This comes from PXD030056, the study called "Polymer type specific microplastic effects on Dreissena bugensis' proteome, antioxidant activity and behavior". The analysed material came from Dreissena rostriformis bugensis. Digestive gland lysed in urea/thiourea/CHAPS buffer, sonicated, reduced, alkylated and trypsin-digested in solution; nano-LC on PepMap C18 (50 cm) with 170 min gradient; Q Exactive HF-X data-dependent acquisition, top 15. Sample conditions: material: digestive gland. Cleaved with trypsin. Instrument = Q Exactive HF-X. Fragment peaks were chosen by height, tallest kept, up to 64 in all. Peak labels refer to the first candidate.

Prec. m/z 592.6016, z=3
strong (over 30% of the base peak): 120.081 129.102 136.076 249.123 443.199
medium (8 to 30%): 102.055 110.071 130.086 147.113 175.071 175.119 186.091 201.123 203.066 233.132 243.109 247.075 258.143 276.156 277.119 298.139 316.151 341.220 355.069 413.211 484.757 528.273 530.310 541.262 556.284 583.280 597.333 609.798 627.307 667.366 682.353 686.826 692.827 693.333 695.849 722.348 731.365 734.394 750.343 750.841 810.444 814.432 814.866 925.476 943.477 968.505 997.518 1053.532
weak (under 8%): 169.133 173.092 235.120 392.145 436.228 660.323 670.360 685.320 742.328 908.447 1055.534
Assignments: y(1) (147.11) | y(2) (276.16) | y(5) (682.35) | y(6) (810.44) | y(7) (925.48) | y(8) (1053.53) | y(10) 2+ (627.31) | y(11) 2+ (692.83) | y(12) 2+ (750.34) | y(13) 2+ (814.87) | b(2) (277.12) | b(3) (392.15) | y(1)-H2O (129.10) | y(1)-NH3 (130.09) | y(2)-H2O (258.14) | y(7)-NH3 (908.45) | y(9)-NH3 2+ (583.28) | a(2) (249.12) | imm(E) (102.06) | imm(F) (120.08) | imm(Y) (136.08) | y(11) 2+ 13C (693.33) | y(12) 2+ 13C (750.84)
Plausible peptides:
1. FEDMAEQDKSRYEK	0.99
Calculated monoisotopic mass: 1774.7832 Da
Error: -0.1 ppm
Matched intensity: 52%
Protein: HMG box domain-containing protein (DPMN_112028, A0A9D4QPJ6)
Protein positions: 59-72
Order not fixed by the main ion series: A5-E6, S10-Y12